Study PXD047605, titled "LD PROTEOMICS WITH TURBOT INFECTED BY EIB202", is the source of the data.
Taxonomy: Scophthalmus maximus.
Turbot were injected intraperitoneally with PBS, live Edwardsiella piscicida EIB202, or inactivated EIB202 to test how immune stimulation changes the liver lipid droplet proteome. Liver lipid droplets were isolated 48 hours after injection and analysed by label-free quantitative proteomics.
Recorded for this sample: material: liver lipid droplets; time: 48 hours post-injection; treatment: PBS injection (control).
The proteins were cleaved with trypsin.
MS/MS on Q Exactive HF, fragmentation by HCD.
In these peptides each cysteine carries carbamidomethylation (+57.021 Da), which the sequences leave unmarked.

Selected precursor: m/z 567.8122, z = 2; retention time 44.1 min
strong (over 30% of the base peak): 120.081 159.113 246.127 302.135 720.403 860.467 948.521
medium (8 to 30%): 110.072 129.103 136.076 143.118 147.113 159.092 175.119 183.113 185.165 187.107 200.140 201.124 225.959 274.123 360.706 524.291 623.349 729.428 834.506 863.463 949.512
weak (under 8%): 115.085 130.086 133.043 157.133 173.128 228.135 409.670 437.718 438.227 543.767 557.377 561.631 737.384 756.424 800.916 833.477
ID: SVDLPVTTFR (very strong, 99%)
Chemical formula: C51H83N13O16; Calculated monoisotopic mass: 1133.6081 Da; Error: +1.6 ppm; Bond coverage: 6 of 9; From protein: NADH dehydrogenase [ubiquinone] 1 beta subcomplex subunit 10 (NDUFB10, A0A2U9CSA9); Protein positions: 40-49; Species: Scophthalmus maximus; Neutral mass: 1133.610 Da; Peptide ends: one end was not made by the enzyme; Order not shown by the fragments: S1-V2, T7-F9
Marked peaks: {"175.119": "y1", "524.291": "y4", "623.349": "y5", "720.403": "y6", "360.706": "y6 2+", "833.477": "y7", "948.521": "y8", "187.107": "b2", "302.135": "b3", "159.113": "a2", "173.128": "int. VT-CO", "183.113": "int. VT-H2O", "201.124": "int. VT", "120.081": "Imm-F"}